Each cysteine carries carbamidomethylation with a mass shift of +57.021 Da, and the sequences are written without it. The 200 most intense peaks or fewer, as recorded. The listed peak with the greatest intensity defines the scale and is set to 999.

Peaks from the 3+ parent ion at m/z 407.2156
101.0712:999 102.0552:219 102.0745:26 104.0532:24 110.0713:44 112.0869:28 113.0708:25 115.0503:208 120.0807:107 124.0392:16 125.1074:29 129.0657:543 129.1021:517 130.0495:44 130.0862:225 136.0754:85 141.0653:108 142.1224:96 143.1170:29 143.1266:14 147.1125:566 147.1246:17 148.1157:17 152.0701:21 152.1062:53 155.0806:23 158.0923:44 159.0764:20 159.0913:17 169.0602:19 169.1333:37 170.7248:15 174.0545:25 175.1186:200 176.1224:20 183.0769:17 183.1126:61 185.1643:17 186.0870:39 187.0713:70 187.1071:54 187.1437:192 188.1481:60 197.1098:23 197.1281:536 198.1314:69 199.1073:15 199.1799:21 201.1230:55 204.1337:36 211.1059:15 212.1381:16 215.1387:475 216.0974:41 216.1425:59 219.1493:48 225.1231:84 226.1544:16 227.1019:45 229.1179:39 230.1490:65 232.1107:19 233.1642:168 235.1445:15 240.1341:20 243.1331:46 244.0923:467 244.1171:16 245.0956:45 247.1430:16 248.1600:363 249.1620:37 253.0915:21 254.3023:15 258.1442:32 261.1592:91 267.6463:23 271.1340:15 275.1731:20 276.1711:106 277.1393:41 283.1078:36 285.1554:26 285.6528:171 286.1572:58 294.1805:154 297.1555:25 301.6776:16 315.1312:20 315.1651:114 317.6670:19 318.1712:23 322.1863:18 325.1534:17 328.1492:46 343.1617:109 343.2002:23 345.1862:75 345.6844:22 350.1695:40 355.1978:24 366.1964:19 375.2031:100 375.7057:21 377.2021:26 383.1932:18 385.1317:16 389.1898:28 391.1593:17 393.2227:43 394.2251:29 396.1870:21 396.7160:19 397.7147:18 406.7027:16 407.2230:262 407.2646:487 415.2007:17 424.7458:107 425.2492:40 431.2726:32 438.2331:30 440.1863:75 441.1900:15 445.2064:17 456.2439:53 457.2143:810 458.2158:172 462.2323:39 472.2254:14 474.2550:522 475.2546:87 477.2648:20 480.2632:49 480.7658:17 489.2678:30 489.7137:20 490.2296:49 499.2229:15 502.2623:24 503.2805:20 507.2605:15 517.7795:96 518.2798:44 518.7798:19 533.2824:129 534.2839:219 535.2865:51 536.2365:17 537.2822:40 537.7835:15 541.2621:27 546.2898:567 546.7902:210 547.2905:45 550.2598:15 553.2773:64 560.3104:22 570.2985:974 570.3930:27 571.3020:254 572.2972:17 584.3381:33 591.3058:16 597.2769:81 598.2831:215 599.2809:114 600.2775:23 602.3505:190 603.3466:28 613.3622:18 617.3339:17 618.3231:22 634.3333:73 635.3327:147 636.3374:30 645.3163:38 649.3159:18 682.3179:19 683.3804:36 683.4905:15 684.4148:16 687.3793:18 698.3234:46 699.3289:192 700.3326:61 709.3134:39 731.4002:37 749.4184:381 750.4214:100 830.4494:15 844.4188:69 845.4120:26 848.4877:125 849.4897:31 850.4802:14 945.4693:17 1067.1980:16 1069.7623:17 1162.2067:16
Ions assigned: 147.1125 [y(1)]; 248.1600 [y(2)]; 377.2021 [y(3)]; 474.2550 [y(4)]; 602.3505 [y(5)]; 301.6776 [y(5) 2+]; 749.4184 [y(6)]; 848.4877 [y(7)]; 424.7458 [y(7) 2+]; 489.2678 [y(8) 2+]; 517.7795 [y(9) 2+]; 546.2898 [y(10) 2+]; 129.0657 [b(2)]; 186.0870 [b(3)]; 129.1021 [y(1)-H2O]; 130.0862 [y(1)-NH3]; 230.1490 [y(2)-H2O]; 456.2439 [y(4)-H2O]; 229.1179 [y(4)-NH3 2+]; 584.3381 [y(5)-H2O]; 731.4002 [y(6)-H2O]; 480.2632 [y(8)-H2O 2+]; 537.2822 [y(10)-H2O 2+]; 101.0712 [a(2)]; 158.0923 [a(3)]; 244.0923 [int(GGE)]; 315.1312 [int(AGGE)]; 328.1492 [int(PET)]; 343.1617 [int(GGEV)]; 355.1978 [int(KPE)]; 502.2623 [int(FKPE)]; 102.0552 [immonium E]; 120.0807 [immonium F]; 102.0745 [a(2) isotope]; 148.1157 [y(1) isotope]; 245.0956 [int(GGE) isotope]; 249.1620 [y(2) isotope]; 425.2492 [y(7) 2+ isotope]; 475.2546 [y(4) isotope]; 480.7658 [y(8)-H2O 2+ isotope]; 518.2798 [y(9) 2+ isotope]; 518.7798 [y(9) 2+ 2nd isotope]; 537.7835 [y(10)-H2O 2+ isotope]; 546.7902 [y(10) 2+ isotope]; 547.2905 [y(10) 2+ 2nd isotope]; 750.4214 [y(6) isotope]; 849.4897 [y(7) isotope]
Interpretation: GAGGEVFKPETK (almost certain)
Mods: none
Formula: C54H86N14O18
Error: +0.4 ppm
Explained intensity: 41%
Backbone bonds with an ion: 10 of 11
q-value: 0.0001
Protein match: SEC7 domain-containing protein (AXG93_2446s1170, A0A176W8N8)
Residues: 1275-1286
Order not fixed by the main ion series: G1-A2

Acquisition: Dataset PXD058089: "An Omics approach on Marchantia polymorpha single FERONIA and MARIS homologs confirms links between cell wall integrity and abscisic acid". The sample originates from Marchantia polymorpha. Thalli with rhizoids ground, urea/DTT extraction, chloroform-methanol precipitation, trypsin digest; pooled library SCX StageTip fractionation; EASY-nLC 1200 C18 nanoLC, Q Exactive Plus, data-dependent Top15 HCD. Sample details: run type: fraction series; material: thallus with rhizoids; pooled conditions: Tak-1, Tak-2, Mpfer-1, Mpmri-1; extract: strong cation exchange fractionation; fraction: SCX fraction 7. The protein sample was treated with trypsin for digestion. Data were collected with HCD fragmentation on Q Exactive Plus.